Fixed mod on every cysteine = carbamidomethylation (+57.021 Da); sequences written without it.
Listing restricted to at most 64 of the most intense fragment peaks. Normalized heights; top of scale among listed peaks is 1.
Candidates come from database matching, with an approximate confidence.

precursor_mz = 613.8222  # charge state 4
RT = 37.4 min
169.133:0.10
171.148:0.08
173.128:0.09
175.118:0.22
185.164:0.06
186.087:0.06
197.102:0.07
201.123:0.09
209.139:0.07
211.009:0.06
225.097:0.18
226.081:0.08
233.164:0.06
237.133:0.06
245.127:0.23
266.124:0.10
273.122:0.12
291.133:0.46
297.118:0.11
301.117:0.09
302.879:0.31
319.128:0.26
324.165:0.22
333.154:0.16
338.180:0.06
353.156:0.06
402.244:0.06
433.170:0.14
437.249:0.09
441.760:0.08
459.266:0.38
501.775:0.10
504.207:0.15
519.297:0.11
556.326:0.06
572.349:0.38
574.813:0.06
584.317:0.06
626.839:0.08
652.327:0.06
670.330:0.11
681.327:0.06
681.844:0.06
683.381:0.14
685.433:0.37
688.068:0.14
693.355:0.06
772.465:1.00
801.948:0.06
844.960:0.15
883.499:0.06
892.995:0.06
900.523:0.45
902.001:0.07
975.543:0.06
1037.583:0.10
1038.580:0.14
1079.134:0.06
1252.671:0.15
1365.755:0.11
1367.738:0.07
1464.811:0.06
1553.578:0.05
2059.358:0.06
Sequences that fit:
1. [+42.0106]-FENAFLSHVISQHQSLLGNIR - strong, 85%
PTMs: acetylation on the N-terminus
Formula: C110H170N32O32
Precursor error: -2.5 ppm
From protein: ATP synthase F(1) complex subunit alpha, mitochondrial (Atp5f1a, Q03265)
Position in protein: 507-527
Neutral mass: 2451.260 Da
Residues the ladder does not order: F1-E2, F5-L6, S7-H8, S11-Q12, N19-I20
Ion assignments: 772.47 [y7], 291.13 [a2], 900.52 [y8], 572.35 [y5], 459.27 [y4], 685.43 [y6], 319.13 [b2], 175.12 [y1], 324.17 [SHV internal], 225.10 [SH internal], 333.15 [NAF internal], 504.21 [b4], 844.96 [y15 2+], 1252.67 [y11], 683.38 [y12 2+], 433.17 [b3], 519.30 [y9 2+], 1365.76 [y12], 266.12 [QH internal], 1037.58 [y9], 437.25 [LSHV internal], 301.12 [b2-H2O], 173.13 [LS-CO internal], 201.12 [LS internal], 626.84 [y11 2+], 441.76 [y8-H2O 2+], 209.14 [HV-CO internal], 197.10 [SH-CO internal], 574.81 [y10-NH3 2+], 402.24 [y3], 186.09 [NA internal], 893.00 [y16-NH3 2+], 338.18 [LSH internal], 883.50 [y8-NH3], 237.13 [HV internal], 353.16 [SQH internal], 1464.81 [y13]

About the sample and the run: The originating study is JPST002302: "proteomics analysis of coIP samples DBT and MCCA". This sample is of Mus musculus origin. Experimental condition: treatment: anti-DBT antibody pull-down. The proteins were cleaved with trypsin. MS instrument: Q Exactive | fragmentation: HCD.